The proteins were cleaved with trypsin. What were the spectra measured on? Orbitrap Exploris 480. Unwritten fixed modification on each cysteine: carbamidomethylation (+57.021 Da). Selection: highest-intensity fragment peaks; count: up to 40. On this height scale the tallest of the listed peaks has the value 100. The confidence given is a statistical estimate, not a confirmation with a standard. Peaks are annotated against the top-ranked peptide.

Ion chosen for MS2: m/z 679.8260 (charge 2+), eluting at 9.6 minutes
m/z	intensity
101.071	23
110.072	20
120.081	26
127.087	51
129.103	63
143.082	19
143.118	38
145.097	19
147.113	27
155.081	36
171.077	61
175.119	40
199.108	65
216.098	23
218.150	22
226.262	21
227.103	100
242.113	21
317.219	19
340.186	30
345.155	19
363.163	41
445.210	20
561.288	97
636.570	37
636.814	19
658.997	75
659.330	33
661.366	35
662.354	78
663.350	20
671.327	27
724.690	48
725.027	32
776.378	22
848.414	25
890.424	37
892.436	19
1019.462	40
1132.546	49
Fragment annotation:
101.07 imm Q
129.10 y1-H2O
147.11 y1
199.11 a2
227.10 b2
340.19 b3
561.29 y5
776.38 y7
890.42 y8
1019.46 y9
1132.55 y10
Putative IDs:
  PELENSQPTSEK, probability 99%
Monoisotopic mass: 1357.6361 Da
Precursor error: +1.0 ppm
Cleavages seen: 6 of 11
Peptide ends: one end was not made by the enzyme